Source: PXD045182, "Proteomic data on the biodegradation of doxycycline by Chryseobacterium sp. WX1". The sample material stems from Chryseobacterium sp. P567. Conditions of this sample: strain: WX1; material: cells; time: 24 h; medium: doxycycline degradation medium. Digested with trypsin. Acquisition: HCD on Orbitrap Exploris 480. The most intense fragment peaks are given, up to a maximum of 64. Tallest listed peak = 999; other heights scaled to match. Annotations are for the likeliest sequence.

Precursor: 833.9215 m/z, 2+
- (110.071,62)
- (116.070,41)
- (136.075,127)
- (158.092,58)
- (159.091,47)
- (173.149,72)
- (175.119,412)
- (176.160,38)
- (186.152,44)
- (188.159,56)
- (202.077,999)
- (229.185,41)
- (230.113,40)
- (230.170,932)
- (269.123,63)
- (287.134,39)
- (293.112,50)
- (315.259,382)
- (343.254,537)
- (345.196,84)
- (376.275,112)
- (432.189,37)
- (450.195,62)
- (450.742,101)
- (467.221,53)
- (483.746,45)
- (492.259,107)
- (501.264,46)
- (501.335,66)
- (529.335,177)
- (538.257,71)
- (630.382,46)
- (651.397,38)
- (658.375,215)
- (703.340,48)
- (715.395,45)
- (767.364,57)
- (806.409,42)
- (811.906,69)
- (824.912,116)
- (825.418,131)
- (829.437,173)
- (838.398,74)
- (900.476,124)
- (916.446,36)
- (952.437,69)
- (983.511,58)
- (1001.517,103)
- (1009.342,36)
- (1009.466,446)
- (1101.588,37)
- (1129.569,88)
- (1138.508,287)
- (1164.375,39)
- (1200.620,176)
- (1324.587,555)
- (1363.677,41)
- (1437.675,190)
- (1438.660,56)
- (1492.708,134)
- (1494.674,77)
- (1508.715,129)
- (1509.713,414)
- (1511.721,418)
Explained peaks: Y immonium (136.075) | y1-17 (158.092) | W immonium (159.091) | y1 (175.119) | int(TQ) (230.113) | tag ion (230.170) | y2-17 (287.134) | int(YE) (293.112) | a1 (315.259) | b1 (343.254) | y3-17 (450.195) | y3 (467.221) | a2 (501.335) | b2 (529.335) | y4 (538.257) | a3 (630.382) | b3 (658.375) | b4 (715.395) | y6 (767.364) | prec-18^2 (824.912) | prec-17^2 (825.418) | b5 (829.437) | y7 (838.398) | b6 (900.476) | y8 (952.437) | b7-18 (983.511) | b7 (1001.517) | y9 (1009.466) | a8 (1101.588) | b8 (1129.569) | y10 (1138.508) | b9 (1200.620) | y11 (1324.587) | b10 (1363.677) | b11 (1492.708)
Best match: (+229.16)-LWEGNATQAYER
How sure: almost certain
Molecular formula: C71[13C]4H112N19[15N]O23; Precursor mass error: -1.8 ppm; Matched intensity: 63%; Cleavages seen: 11 of 11; Observed mass: 1665.828 Da; Cleavage: one end was not made by the enzyme